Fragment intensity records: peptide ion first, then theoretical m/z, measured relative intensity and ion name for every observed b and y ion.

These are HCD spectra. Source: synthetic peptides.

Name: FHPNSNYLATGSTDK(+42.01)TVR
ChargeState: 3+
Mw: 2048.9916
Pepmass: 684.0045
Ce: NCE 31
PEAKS
175.119 15 y1
274.187 7 y2
285.135 48 b2
349.156 6 b6²⁺
375.235 8 y3
381.211 8 y6²⁺
424.727 2 y7²⁺
430.688 21 b7²⁺
487.230 7 b8²⁺
496.230 2 b4
503.762 6 y9²⁺
522.749 3 b9²⁺
545.341 28 y4
660.367 27 y5
697.305 37 b6
761.415 33 y6
848.447 43 y7
860.369 100 b7
905.469 77 y8
973.453 25 b8
1006.516 62 y9
1044.490 22 b9
1077.553 62 y10
1190.638 7 y11
END

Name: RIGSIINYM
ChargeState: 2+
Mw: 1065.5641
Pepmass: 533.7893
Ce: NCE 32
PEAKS
150.058 22 y1
313.122 23 y2
320.711 2 b6²⁺
414.246 5 b4
427.165 1 y3
459.264 7 b8²⁺
527.330 54 b5
640.414 36 b6
754.457 100 b7
917.520 17 b8
END

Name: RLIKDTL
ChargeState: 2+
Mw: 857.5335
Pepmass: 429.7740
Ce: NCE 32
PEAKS
132.102 28 y1
233.150 39 y2
256.189 1 b4²⁺
270.192 17 b2
313.703 59 b5²⁺
364.227 66 b6²⁺
383.277 57 b3
476.271 9 y4
511.371 70 b4
589.356 3 y5
626.398 100 b5
727.446 19 b6
END

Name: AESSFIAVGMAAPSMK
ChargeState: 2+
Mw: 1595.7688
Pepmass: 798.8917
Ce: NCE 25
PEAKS
147.113 3 y1
201.087 3 b2
288.119 3 b3
462.238 56 y4
522.219 12 b5
533.275 25 y5
604.312 16 y6
635.304 12 b6
706.341 16 b7
735.353 16 y7
792.374 100 y8
805.409 16 b8
891.443 47 y9
962.480 88 y10
1075.564 38 y11
1135.545 6 b12
1222.632 6 y12
END

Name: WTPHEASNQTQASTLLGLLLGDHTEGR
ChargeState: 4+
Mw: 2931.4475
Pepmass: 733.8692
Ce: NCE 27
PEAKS
175.119 8 y1
232.140 13 y2
288.134 20 b2
386.173 7 y7²⁺
442.715 14 y8²⁺
499.257 9 y9²⁺
526.233 13 b9²⁺
555.799 6 y10²⁺
576.757 14 b10²⁺
584.309 56 y11²⁺
599.290 16 y5
640.786 9 b11²⁺
640.852 52 y12²⁺
651.289 8 b5
676.305 8 b12²⁺
697.394 26 y13²⁺
714.317 7 y6
722.326 11 b6
747.917 39 y14²⁺
771.338 59 y7
791.433 82 y15²⁺
809.358 5 b7
826.952 100 y16²⁺
884.422 41 y8
890.981 41 y17²⁺
923.401 12 b8
941.505 32 y18²⁺
997.506 33 y9
1051.459 18 b9
1110.590 10 y10
1152.507 11 b10
1167.612 40 y11
1280.696 12 y12
END

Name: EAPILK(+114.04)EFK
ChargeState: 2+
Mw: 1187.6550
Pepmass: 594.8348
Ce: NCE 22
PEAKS
147.113 2 y1
201.087 5 b2
294.181 4 y2
411.224 1 b4
423.224 3 y3
494.795 100 y7²⁺
524.308 2 b5
530.313 3 y8²⁺
665.362 9 y4
778.446 9 y5
891.530 2 y6
988.583 11 y7
END

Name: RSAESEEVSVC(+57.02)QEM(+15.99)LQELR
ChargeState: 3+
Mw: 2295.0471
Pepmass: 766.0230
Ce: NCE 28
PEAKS
175.119 41 y1
288.203 36 y2
395.172 16 b7²⁺
417.246 56 y3
444.220 9 b4
444.707 12 b8²⁺
467.737 4 y7²⁺
488.223 29 b9²⁺
531.252 8 b5
531.766 9 y8²⁺
545.304 55 y4
611.781 53 y9²⁺
617.772 3 b11²⁺
658.388 39 y5
660.295 30 b6
661.316 21 y10²⁺
704.832 4 y11²⁺
746.323 22 b13²⁺
789.337 100 b7
805.424 47 y6
819.840 7 b14²⁺
883.408 4 y14²⁺
888.406 90 b8
934.466 64 y7
975.438 74 b9
1004.933 8 b17²⁺
1062.525 58 y8
1074.506 88 b10
1222.555 86 y9
1234.537 17 b11
1321.624 11 y10
1362.595 4 b12
1408.656 9 y11
END

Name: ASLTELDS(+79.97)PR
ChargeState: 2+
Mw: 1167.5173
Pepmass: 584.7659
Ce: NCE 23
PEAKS
159.076 10 b2
175.119 4 y1
272.172 28 y2
373.208 26 b4
439.170 13 y3
449.189 10 y7²⁺
502.251 14 b5
505.731 40 y8²⁺
549.247 10 y9²⁺
554.197 46 y4
615.335 5 b6
667.281 70 y5
796.324 68 y6
897.371 100 y7
1010.455 15 y8
END

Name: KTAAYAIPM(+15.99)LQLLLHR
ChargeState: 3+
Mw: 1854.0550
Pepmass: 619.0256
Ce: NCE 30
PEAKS
175.119 12 y1
230.150 5 b2
269.677 2 y4²⁺
301.187 2 b3
303.666 1 b6²⁺
312.178 14 y2
326.219 4 y5²⁺
360.208 2 b7²⁺
372.224 4 b4
390.248 4 y6²⁺
408.734 7 b8²⁺
425.262 20 y3
446.790 6 y7²⁺
482.252 7 b9²⁺
520.308 3 y8²⁺
535.287 8 b5
538.346 28 y4
538.794 4 b10²⁺
568.834 100 y9²⁺
602.823 5 b11²⁺
606.325 29 b6
625.376 6 y10²⁺
651.430 35 y5
659.365 4 b12²⁺
660.895 3 y11²⁺
719.409 58 b7
742.426 5 y12²⁺
777.945 3 y13²⁺
779.489 22 y6
813.463 6 y14²⁺
863.987 8 y15²⁺
892.573 16 y7
963.497 8 b9
1039.608 3 y8
1076.581 3 b10
1136.661 24 y9
1204.639 1 b11
1249.745 1 y10
END